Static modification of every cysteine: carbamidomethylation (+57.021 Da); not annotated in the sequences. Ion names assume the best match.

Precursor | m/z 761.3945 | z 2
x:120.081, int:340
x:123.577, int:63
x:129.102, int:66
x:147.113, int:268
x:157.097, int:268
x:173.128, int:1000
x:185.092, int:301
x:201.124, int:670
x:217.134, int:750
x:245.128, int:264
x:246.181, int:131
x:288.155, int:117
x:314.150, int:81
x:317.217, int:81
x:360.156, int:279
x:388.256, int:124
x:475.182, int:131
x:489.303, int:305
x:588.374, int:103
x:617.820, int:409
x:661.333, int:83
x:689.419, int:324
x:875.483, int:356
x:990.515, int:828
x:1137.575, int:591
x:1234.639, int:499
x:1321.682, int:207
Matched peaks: a2 = 173.128, y10 = 990.515, int. PF-28 = 217.134, b2 = 201.124, y11 = 1137.575, y12 = 1234.639, y12^2 = 617.820, y9 = 875.483, imm F = 120.081, y7 = 689.419, y5 = 489.303, int. SP = 185.092, int. PFD = 360.156, y1 = 147.113, int. SP-28 = 157.097, int. PF = 245.128, int. PFDD = 475.182, y2 = 246.181, y4 = 388.256, b3 = 288.155, y6 = 588.374, y13^2 = 661.333, y3 = 317.217, y1-18 = 129.102
Peptide: SLSPFDDATVTAAVK
Confidence: 0.99
Lower-ranked matches: none
Molecular formula: C67H108N16O24
Precursor error: +1.5 ppm
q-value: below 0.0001

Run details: Sample species: Microbacterium sp. The sample: strain: Viu2A. Cleaved with trypsin. The instrument was Q Exactive HF.